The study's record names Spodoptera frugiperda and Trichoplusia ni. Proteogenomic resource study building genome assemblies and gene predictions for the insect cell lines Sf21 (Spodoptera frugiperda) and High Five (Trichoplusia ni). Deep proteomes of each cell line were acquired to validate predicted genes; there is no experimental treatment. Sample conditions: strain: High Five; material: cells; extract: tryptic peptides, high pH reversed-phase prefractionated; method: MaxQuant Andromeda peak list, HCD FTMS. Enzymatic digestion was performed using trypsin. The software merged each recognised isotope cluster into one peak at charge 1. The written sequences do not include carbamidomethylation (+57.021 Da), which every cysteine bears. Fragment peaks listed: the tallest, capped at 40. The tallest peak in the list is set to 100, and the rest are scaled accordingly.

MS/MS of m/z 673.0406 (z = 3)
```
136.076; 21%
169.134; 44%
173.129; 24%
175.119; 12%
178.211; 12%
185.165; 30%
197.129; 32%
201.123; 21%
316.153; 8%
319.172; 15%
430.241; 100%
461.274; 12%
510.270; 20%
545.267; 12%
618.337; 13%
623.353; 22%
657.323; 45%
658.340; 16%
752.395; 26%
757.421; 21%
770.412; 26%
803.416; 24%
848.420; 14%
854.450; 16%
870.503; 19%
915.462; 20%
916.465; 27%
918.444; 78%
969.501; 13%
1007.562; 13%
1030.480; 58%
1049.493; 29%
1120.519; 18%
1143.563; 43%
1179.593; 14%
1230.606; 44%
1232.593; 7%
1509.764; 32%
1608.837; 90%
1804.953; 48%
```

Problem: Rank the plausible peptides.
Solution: VIPVVSTENAHIVLDPSAR
Confidence: 0.99
Runners-up: nothing close

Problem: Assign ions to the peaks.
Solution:
y1: 175.119
a2: 185.165
y4: 430.241
y5: 545.267
y7: 757.421
y16^2: 854.450
y8: 870.503
y9: 1007.562
y14: 1509.764
y15: 1608.837
y17: 1804.953

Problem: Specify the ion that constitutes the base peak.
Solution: m/z: 430.241 | Ion: y4 | Description: the last 4 residues (PSAR), charge 1+